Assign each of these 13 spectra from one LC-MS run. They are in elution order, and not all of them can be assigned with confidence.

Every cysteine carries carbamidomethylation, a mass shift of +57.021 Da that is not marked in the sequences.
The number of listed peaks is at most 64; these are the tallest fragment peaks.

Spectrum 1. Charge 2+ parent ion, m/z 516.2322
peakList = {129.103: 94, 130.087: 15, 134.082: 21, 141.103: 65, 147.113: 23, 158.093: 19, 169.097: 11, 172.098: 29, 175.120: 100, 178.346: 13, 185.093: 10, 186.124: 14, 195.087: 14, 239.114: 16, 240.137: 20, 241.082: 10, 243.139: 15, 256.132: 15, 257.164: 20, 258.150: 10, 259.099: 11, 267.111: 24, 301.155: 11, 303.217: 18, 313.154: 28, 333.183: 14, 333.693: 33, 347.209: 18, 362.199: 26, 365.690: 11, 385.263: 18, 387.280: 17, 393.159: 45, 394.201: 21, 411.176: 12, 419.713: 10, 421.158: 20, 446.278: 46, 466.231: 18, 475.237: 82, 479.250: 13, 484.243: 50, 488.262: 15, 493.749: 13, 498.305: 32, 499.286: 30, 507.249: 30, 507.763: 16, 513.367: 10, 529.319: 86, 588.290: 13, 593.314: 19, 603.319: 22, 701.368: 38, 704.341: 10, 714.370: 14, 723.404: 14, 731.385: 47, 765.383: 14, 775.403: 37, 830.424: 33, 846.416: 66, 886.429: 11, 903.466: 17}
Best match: EDGHM[+15.9949]VTAR [0.90]
Explained peaks: 158.093 [y1-NH3]; 175.120 [y1]; 333.693 [y6-CH4SO²⁺]; 347.209 [y3]; 362.199 [y7-CH4SO²⁺]; 365.690 [y6²⁺]; 394.201 [y7²⁺]; 421.158 [b4-H2O]; 446.278 [y4]; 593.314 [y5]

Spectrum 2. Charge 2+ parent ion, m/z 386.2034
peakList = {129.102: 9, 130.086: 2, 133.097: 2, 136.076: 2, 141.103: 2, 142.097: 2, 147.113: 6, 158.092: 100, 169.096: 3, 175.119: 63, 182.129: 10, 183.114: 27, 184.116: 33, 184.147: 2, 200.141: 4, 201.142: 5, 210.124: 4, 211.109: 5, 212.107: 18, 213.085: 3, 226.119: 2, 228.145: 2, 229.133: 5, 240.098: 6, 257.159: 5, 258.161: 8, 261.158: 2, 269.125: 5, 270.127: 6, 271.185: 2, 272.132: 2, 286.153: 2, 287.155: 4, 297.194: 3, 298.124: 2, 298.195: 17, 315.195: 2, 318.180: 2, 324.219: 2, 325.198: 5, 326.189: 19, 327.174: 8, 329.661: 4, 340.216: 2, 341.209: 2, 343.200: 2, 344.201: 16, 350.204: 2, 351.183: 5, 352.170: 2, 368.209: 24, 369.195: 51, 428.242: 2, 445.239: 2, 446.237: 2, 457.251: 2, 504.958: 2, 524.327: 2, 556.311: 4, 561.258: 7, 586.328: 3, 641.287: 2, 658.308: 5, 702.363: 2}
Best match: LPDQGNK [0.90]
Explained peaks: 129.102 [y1-H2O]; 130.086 [y1-NH3]; 147.113 [y1]; 261.158 [y2]; 272.132 [y5-H2O²⁺]; 318.180 [y3]; 329.661 [y6²⁺]; 446.237 [y4]; 561.258 [y5]; 641.287 [y6-NH3]; 658.308 [y6]

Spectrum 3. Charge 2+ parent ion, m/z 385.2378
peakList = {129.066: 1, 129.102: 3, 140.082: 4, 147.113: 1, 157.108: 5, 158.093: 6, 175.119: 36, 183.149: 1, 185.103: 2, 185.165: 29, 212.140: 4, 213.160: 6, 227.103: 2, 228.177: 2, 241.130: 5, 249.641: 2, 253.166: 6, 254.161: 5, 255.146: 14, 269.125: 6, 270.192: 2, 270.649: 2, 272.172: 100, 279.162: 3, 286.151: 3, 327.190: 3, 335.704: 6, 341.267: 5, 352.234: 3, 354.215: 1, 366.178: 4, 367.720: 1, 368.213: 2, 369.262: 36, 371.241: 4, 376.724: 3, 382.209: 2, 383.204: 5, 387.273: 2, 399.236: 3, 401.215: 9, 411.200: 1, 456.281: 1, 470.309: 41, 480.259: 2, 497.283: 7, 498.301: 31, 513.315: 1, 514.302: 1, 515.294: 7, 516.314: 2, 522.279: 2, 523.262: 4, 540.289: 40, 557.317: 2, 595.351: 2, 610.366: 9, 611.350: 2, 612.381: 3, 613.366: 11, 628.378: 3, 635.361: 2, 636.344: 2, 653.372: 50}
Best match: KGALQPR [0.70]
Explained peaks: 157.108 [y1-H2O]; 158.093 [y1-NH3]; 175.119 [y1]; 254.161 [y2-H2O]; 255.146 [y2-NH3]; 272.172 [y2]; 352.234 [b4-H2O]; 376.724 [p-NH3²⁺]; 383.204 [y3-NH3]; 470.309 [a5]; 498.301 [b5]; 513.315 [y4]; 595.351 [b6]

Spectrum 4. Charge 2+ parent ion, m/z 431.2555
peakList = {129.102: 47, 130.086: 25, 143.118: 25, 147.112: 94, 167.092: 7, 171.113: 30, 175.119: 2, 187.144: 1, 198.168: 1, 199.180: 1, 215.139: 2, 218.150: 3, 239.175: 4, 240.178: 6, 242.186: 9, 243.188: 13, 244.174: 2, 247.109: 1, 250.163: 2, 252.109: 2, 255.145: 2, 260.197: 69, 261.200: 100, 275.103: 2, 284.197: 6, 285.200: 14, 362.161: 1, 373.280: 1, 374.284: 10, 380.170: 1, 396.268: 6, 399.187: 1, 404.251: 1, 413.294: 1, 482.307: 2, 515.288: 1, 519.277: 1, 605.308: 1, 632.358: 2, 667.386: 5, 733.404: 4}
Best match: KTLDSVAK [0.95]
Explained peaks: 129.102 [y1-H2O]; 130.086 [y1-NH3]; 147.112 [y1]; 218.150 [y2]; 404.251 [y4]; 519.277 [y5]; 632.358 [y6]; 733.404 [y7]

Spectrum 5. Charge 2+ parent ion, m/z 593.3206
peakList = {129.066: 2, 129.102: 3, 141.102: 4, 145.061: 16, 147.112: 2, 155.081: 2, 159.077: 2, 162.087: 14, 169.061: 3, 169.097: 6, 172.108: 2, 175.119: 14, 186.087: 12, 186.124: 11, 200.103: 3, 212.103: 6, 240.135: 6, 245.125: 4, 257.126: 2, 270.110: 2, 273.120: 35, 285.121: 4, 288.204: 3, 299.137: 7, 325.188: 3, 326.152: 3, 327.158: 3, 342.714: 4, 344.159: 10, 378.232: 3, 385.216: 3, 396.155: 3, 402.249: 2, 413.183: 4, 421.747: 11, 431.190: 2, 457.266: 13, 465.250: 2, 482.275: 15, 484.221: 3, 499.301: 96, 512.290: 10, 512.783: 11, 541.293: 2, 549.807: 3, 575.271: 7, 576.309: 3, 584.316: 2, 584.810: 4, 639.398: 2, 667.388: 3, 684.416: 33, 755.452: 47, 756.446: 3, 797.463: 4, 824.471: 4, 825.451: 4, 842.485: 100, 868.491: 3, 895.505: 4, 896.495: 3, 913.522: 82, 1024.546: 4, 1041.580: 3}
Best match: QGGTSLIWAPR [0.65]
Explained peaks: 169.061 [b2-NH3]; 175.119 [y1]; 186.087 [b2]; 344.159 [b4]; 378.232 [y6²⁺]; 413.183 [b5-H2O]; 421.747 [y7²⁺]; 431.190 [b5]; 584.316 [p-H2O²⁺]; 584.810 [p-NH3²⁺]; 755.452 [y6]; 824.471 [y7-H2O]; 825.451 [y7-NH3]; 842.485 [y7]

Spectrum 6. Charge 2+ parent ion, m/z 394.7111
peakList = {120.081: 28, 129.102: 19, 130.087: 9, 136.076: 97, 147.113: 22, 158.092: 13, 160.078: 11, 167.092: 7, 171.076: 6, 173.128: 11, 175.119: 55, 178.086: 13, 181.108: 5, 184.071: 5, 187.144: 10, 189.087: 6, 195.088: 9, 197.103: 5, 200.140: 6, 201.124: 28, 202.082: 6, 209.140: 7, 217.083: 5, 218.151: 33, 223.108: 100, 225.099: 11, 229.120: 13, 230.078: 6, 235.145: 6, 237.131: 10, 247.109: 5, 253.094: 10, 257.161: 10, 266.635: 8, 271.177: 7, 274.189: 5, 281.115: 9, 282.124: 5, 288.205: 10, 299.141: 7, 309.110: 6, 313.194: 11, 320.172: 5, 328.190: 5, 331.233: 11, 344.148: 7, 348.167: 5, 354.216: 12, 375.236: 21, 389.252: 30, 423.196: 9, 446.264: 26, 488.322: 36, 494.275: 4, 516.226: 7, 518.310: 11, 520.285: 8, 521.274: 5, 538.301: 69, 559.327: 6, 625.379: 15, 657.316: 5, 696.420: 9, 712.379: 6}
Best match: NDIDIAK [0.65] / NDIDLAK [0.25]
Explained peaks for the leading candidate: 129.102 [y1-H2O]; 130.087 [y1-NH3]; 147.113 [y1]; 200.140 [y2-H2O]; 201.124 [y2-NH3]; 202.082 [a2]; 218.151 [y2]; 230.078 [b2]; 331.233 [y3]; 446.264 [y4]

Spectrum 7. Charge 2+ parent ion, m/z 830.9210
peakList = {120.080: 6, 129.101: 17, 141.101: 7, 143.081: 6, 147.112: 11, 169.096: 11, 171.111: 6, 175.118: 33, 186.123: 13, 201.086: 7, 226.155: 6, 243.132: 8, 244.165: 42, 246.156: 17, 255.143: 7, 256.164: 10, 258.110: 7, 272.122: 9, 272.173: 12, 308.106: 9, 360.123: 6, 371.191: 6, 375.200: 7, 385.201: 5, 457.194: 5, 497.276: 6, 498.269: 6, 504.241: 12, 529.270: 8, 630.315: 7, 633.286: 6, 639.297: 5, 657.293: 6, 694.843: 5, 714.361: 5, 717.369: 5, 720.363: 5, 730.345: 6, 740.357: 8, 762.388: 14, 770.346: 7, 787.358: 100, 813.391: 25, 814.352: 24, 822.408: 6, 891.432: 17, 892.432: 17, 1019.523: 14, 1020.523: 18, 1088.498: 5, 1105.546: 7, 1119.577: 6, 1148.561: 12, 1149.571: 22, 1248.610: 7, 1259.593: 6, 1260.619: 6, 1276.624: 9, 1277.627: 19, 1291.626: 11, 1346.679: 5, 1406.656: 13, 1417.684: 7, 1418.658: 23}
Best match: AALEQEKESQQLMR [0.99]
Explained peaks: 143.081 [b2]; 175.118 [y1]; 256.164 [b3]; 385.201 [b4]; 762.388 [y6]; 822.408 [p-NH3²⁺]; 891.432 [y7]; 892.432 [y7 isotope]; 1019.523 [y8]; 1148.561 [y9]; 1259.593 [y10-NH3]; 1276.624 [y10]

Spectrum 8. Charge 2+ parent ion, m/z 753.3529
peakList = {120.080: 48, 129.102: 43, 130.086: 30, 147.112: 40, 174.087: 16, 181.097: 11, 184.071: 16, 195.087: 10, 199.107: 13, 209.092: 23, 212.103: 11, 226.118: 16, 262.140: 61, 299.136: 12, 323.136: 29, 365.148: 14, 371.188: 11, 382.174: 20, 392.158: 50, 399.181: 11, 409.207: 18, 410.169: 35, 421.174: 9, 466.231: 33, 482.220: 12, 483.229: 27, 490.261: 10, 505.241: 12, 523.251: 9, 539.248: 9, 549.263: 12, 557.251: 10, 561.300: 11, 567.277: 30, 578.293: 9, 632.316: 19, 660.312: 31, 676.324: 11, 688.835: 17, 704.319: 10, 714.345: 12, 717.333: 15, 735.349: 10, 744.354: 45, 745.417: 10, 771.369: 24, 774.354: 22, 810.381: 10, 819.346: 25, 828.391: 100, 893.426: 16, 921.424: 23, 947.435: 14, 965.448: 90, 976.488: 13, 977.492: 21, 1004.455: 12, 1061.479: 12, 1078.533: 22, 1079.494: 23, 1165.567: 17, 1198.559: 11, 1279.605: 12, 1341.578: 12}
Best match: EPNSLHGGFTGFDK [0.99]
Explained peaks: 120.080 [imm. F]; 129.102 [y1-H2O]; 130.086 [y1-NH3]; 147.112 [y1]; 195.087 [internal-HG]; 199.107 [a2]; 209.092 [b2-H2O]; 212.103 [internal-PN]; 262.140 [y2]; 299.136 [internal-PNS]; 323.136 [b3-H2O]; 399.181 [internal-HGGF]; 409.207 [y3]; 410.169 [b4-H2O]; 421.174 [internal-TGFD]; 466.231 [y4]; 483.229 [y9²⁺]; 523.251 [b5-H2O]; 567.277 [y5]; 660.312 [b6-H2O]; 688.835 [y13²⁺]; 714.345 [y6]; 717.333 [b7-H2O]; 735.349 [b7]; 744.354 [p-H2O²⁺]; 771.369 [y7]; 774.354 [b8-H2O]; 810.381 [y8-H2O]; 828.391 [y8]; 921.424 [b9-H2O]; 947.435 [y9-H2O]; 965.448 [y9]; 1078.533 [y10]; 1079.494 [b11-H2O]; 1165.567 [y11]; 1279.605 [y12]; 1341.578 [b13-H2O]

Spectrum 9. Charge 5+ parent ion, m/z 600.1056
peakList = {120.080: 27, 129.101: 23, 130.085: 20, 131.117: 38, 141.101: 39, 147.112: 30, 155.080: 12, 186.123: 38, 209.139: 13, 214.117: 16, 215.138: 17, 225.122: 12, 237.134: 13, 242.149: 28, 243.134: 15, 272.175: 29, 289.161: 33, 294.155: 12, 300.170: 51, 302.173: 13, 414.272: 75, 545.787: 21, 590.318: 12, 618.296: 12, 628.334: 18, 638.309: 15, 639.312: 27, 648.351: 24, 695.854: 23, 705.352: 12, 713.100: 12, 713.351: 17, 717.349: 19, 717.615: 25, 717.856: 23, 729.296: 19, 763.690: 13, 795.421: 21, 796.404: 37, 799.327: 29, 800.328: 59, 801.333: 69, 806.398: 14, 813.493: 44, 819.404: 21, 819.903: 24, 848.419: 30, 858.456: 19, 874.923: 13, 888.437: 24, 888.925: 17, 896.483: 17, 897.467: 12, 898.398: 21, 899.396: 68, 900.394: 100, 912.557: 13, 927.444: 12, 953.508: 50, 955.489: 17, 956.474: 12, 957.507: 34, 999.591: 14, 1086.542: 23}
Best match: LQNVGVHVTHHHVEDGFHGTFSFPGLK [0.90]
Explained peaks: 120.080 [imm. F]; 129.101 [y1-H2O]; 130.085 [y1-NH3]; 147.112 [y1]; 225.122 [b2-NH3]; 242.149 [b2]; 294.155 [internal-GVH]; 414.272 [y4]; 545.787 [y10²⁺]; 639.312 [y12-NH3²⁺]; 705.352 [y13²⁺]; 717.349 [y19³⁺]; 819.404 [y15²⁺]; 819.903 [y15²⁺ isotope]; 896.483 [y8]; 953.508 [y9]; 956.474 [y17²⁺]

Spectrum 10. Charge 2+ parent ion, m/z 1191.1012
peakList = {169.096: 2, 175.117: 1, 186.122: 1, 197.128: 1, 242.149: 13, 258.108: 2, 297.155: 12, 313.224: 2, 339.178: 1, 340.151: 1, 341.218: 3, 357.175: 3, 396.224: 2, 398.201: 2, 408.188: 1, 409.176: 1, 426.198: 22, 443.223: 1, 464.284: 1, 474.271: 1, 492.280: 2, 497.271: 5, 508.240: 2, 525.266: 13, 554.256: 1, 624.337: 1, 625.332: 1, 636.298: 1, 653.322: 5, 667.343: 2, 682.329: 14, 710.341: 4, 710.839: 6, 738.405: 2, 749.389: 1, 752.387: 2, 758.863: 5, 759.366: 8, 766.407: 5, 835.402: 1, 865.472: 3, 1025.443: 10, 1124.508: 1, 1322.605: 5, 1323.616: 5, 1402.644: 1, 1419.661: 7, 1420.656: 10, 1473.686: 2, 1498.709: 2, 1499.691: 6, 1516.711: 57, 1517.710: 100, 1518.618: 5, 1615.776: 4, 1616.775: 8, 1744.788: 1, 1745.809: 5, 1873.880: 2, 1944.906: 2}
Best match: GAIVPAQEVPPPTVPMDYSWAR [0.90]
Explained peaks: 175.117 [y1]; 242.149 [b3]; 297.155 [internal-PAQ]; 313.224 [a4]; 341.218 [b4]; 357.175 [internal-QEV]; 396.224 [internal-VPAQ]; 426.198 [internal-PAQE]; 492.280 [internal-PPPTV]; 525.266 [internal-PAQEV]; 682.329 [y5]; 710.341 [y12²⁺]; 710.839 [y12²⁺ isotope]; 738.405 [a8]; 749.389 [b8-NH3]; 758.863 [y13²⁺]; 759.366 [y13²⁺ isotope]; 766.407 [b8]; 865.472 [b9]; 1025.443 [y8]; 1124.508 [y9]; 1322.605 [y11]; 1323.616 [y11 isotope]; 1402.644 [y12-NH3]; 1419.661 [y12]; 1420.656 [y12 isotope]; 1498.709 [y13-H2O]; 1499.691 [y13-NH3]; 1516.711 [y13]; 1517.710 [y13 isotope]; 1615.776 [y14]

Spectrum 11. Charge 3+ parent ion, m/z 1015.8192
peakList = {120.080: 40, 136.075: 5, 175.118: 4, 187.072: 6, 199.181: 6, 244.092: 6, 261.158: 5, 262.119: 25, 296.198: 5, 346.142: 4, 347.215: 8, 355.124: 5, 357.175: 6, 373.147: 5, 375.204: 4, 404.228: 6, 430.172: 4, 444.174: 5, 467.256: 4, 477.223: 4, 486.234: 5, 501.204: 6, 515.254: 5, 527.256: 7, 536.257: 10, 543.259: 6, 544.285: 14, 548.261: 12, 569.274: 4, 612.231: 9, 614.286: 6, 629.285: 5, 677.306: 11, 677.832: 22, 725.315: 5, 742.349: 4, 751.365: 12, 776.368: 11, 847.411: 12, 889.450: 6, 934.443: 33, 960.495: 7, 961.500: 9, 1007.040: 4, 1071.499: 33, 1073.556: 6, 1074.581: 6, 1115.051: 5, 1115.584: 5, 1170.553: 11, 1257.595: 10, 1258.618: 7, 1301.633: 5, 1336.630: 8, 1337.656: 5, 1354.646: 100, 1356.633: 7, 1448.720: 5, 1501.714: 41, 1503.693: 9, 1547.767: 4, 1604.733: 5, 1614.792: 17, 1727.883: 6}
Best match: GGFLGEEQGAENELLFPSVHSAVEAACAR [0.99]
Explained peaks: 120.080 [imm. F]; 175.118 [y1]; 187.072 [internal-GE]; 244.092 [internal-EN]; 261.158 [internal-FL]; 262.119 [b3]; 357.175 [internal-NEL]; 375.204 [b4]; 444.174 [internal-GEEQ]; 477.223 [y4]; 527.256 [y10-H2O²⁺]; 536.257 [y10²⁺]; 543.259 [b6-H2O]; 548.261 [y5]; 677.306 [y6]; 677.832 [y13²⁺]; 742.349 [y14-H2O²⁺]; 751.365 [y14²⁺]; 776.368 [y7]; 847.411 [y8]; 934.443 [y9]; 1071.499 [y10]; 1170.553 [y11]; 1257.595 [y12]; 1336.630 [y13-H2O]; 1354.646 [y13]; 1501.714 [y14]; 1614.792 [y15]; 1727.883 [y16]

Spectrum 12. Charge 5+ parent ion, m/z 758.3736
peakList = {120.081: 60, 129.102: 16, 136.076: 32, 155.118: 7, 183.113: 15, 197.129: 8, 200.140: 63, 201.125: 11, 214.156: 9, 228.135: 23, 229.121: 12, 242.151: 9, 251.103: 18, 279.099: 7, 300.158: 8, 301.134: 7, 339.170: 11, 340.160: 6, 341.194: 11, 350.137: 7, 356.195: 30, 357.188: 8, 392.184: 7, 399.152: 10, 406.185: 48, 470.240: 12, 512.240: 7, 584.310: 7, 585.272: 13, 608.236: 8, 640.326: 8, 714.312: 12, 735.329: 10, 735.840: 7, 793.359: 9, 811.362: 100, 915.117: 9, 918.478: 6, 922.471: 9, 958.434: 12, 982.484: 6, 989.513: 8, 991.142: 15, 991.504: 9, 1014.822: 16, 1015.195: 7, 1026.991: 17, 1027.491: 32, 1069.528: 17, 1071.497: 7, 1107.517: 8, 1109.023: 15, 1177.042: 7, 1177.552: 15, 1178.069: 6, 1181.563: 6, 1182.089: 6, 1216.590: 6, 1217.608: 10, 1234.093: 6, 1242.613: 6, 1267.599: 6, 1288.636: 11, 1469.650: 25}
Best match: NLQLDYADLYLIHYPVQMKPGEDLFPEDEHGK [0.90]
Explained peaks: 120.081 [imm. F]; 129.102 [y1-H2O]; 136.076 [imm. Y]; 197.129 [internal-PV]; 200.140 [a2]; 201.125 [internal-LD-CO]; 214.156 [internal-LQ-CO]; 228.135 [b2]; 229.121 [internal-LD]; 242.151 [internal-LQ]; 251.103 [internal-DY-CO]; 279.099 [internal-DY]; 300.158 [internal-ADL]; 339.170 [b3-NH3]; 341.194 [y3]; 350.137 [internal-DYA]; 356.195 [b3]; 392.184 [internal-LDY]; 399.152 [internal-PGED]; 406.185 [y7²⁺]; 470.240 [y4]; 512.240 [internal-PGEDL]; 584.310 [b5]; 585.272 [y5]; 608.236 [internal-PEDEH]; 714.312 [y6]; 735.329 [y13²⁺]; 793.359 [y7-H2O]; 811.362 [y7]; 958.434 [y8]; 1026.991 [y18²⁺]; 1027.491 [y18²⁺ isotope]; 1071.497 [y9]; 1177.042 [y20²⁺]; 1177.552 [y20²⁺ isotope]; 1469.650 [y13]

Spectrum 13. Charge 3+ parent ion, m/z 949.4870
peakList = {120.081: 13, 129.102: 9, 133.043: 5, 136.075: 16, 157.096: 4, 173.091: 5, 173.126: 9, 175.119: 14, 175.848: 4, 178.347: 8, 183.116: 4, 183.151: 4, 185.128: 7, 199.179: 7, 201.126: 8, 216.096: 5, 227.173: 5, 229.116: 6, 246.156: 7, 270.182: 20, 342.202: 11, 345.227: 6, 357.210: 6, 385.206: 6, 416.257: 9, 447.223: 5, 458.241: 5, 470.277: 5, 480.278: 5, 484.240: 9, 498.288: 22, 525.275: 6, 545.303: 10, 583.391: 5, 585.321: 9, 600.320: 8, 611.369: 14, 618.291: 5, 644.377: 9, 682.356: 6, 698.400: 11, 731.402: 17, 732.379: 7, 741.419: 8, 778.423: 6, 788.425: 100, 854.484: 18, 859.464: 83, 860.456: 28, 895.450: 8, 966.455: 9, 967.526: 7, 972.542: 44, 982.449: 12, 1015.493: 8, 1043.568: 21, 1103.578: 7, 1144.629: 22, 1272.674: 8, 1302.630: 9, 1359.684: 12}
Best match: GVLLDISGVLCDSSASGATAIAGSVEAVAR [0.99]
Explained peaks: 129.102 [a2]; 133.043 [imm. C(cam)]; 157.096 [b2]; 173.091 [internal-AT]; 175.119 [y1]; 185.128 [internal-AI]; 199.179 [internal-LL-CO]; 216.096 [internal-ASG]; 227.173 [internal-LL]; 229.116 [internal-LD]; 246.156 [y2]; 270.182 [b3]; 342.202 [internal-LLD]; 345.227 [y3]; 357.210 [internal-ISGV]; 416.257 [y4]; 480.278 [b5-H2O]; 498.288 [b5]; 545.303 [y5]; 611.369 [b6]; 644.377 [y6]; 698.400 [b7]; 731.402 [y7]; 788.425 [y8]; 854.484 [b9]; 859.464 [y9]; 972.542 [y10]; 1043.568 [y11]; 1144.629 [y12]; 1272.674 [y14]

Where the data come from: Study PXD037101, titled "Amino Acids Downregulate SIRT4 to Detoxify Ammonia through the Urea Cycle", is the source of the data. Derived from Mus musculus. The sample: material: liver; extract: carbamyl-lysine peptide immunoenrichment. Digestion enzyme: trypsin. Fragment spectra were generated by HCD and measured on Orbitrap Fusion Lumos.